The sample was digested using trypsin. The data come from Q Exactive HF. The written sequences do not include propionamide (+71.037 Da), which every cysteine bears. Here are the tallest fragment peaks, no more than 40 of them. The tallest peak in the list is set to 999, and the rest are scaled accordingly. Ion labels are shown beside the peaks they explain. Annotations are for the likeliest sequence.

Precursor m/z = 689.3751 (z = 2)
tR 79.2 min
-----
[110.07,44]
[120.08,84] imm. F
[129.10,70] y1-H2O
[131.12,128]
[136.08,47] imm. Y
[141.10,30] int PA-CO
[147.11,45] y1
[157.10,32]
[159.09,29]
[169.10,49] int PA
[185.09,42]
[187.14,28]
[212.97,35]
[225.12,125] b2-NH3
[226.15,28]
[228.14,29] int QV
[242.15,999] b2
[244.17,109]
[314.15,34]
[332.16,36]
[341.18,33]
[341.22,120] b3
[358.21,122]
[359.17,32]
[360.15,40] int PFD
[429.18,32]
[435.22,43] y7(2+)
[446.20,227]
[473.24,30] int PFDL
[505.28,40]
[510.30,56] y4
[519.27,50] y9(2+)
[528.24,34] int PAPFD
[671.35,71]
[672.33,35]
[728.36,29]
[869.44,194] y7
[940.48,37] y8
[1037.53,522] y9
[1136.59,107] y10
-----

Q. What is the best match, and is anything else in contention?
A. IQVPAPFDLSYK (confidence 99%)

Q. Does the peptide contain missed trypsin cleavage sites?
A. None were missed.

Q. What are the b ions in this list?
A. b2 and b3.